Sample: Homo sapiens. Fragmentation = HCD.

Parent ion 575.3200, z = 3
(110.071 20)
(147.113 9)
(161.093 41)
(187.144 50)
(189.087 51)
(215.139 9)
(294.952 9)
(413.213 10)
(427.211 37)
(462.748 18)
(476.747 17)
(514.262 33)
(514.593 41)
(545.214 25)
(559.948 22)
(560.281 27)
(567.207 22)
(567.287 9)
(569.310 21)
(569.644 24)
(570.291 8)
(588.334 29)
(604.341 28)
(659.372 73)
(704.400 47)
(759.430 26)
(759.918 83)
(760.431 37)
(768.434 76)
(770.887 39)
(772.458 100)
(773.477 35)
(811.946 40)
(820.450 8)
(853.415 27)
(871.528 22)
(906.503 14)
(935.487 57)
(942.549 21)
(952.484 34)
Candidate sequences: {"TSQSIHQAVIAEQLAK": "90%"}
Formula: C74H126N22O25 | Monoisotopic mass: 1722.9264 Da | Mass error: +6.8 ppm | Intensity explained: 62% | Species: Homo sapiens | Measured neutral mass: 1722.938 Da | Residues the ladder does not order: S4-I5, H6-A8, E12-A15
Marked peaks:
* 110.071 = H immonium
* 147.113 = y1
* 161.093 = a2
* 189.087 = b2
* 427.211 = b8++
* 476.747 = b9++
* 569.310 = precursor-H2O+++
* 569.644 = precursor-NH3+++
* 588.334 = y5
* 604.341 = y11++
* 659.372 = y6
* 704.400 = y13++
* 759.430 = y14-H2O++
* 759.918 = y14-NH3++
* 768.434 = y14++
* 772.458 = y7
* 811.946 = y15++
* 853.415 = b8
* 871.528 = y8
* 952.484 = b9